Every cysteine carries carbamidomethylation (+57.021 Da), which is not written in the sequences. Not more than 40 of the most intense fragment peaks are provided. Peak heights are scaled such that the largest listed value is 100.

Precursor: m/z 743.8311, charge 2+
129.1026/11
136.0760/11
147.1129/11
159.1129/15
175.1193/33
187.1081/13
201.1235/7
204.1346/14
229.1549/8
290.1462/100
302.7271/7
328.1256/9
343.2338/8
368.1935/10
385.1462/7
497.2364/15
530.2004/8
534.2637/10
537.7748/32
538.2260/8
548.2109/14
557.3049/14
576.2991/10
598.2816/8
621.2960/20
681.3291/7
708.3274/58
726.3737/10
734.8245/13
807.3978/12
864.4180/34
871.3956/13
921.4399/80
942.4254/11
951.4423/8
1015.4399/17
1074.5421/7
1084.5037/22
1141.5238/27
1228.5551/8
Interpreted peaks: 175.12 y1 +R | 534.26 y6 | 621.30 y7 +S | 708.33 y8 +S | 807.40 y9 +V | 864.42 y10 +G | 921.44 y11 +G | 1084.50 y12 +Y | 1141.52 y13 +G | 1228.56 y14 +S | 328.13 b5-H2O | 385.15 b6-H2O | 548.21 b7-H2O | 734.82 p-H2O 2+ | 159.11 VS-CO internal | 187.11 VS internal | 136.08 Imm-Y
Interpretation: GGSGSGYGGVSSGSTGGR
Reliability: firm
Modified residues: none | Monoisotopic mass: 1485.6444 Da | Precursor error: +2.2 ppm | Explained intensity: 53% | Source protein: Keratin, type II cytoskeletal 2 oral (KRT76, Q01546) | Location: 553-570 | Species: Homo sapiens

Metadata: The sample comes from Homo sapiens. Which fragmentation method? HCD.